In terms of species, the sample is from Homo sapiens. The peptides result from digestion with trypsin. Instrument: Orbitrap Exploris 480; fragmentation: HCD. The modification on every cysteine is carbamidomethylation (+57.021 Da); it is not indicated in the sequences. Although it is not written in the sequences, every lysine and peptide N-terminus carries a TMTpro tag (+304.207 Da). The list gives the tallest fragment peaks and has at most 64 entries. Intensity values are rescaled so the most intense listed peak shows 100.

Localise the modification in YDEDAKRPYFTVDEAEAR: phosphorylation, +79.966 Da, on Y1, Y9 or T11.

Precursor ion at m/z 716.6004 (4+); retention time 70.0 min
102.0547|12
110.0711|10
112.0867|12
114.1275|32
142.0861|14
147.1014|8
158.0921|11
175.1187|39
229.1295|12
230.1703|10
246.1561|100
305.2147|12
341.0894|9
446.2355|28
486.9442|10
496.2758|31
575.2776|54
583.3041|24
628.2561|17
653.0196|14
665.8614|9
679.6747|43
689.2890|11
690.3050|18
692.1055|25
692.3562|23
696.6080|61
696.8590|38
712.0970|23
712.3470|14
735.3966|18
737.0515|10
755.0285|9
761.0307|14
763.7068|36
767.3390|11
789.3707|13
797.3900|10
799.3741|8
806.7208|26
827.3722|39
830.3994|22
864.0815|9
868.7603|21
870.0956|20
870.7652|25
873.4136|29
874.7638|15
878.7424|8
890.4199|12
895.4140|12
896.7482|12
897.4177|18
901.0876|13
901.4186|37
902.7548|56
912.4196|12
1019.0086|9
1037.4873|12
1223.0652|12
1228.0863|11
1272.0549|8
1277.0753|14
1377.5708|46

Site assignment: Y9 (YDEDAKRPY[Phospho]FTVDEAEAR). The ions y8 at 890.4199 and y9 at 1037.4873 fit Y9 and not T11. The evidence from y14 3+ at 679.6747, b4 at 827.3722 and y11 at 1377.5708 fits Y9 and not Y1.

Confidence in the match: 99%
Peak identities:
175.1187,y1
246.1561,y2
446.2355,y4
575.2776,y5
690.3050,y6
789.3707,y7
890.4199,y8
1037.4873,y9
1377.5708,y11
689.2890,y11 2+
767.3390,y12 2+
1019.0086,y14 2+
679.6747,y14 3+
761.0307,y16 3+
799.3741,y17 3+
583.3041,b2
712.3470,b3
827.3722,b4
665.8614,b6 2+
496.2758,b7 3+
763.7068,b13 3+
806.7208,b14 3+
830.3994,b15 3+
873.4136,b16 3+
158.0921,y1-NH3
229.1295,y2-NH3
735.3966,b7-NH3 2+
692.1055,prec-H3PO4 4+
712.0970,prec-H2O 4+
341.0894,int PY[Phospho]
102.0547,imm(E)
112.0867,imm(R-NH3)
305.2147,whole tag
692.3562,prec-H3PO4 4+ isotope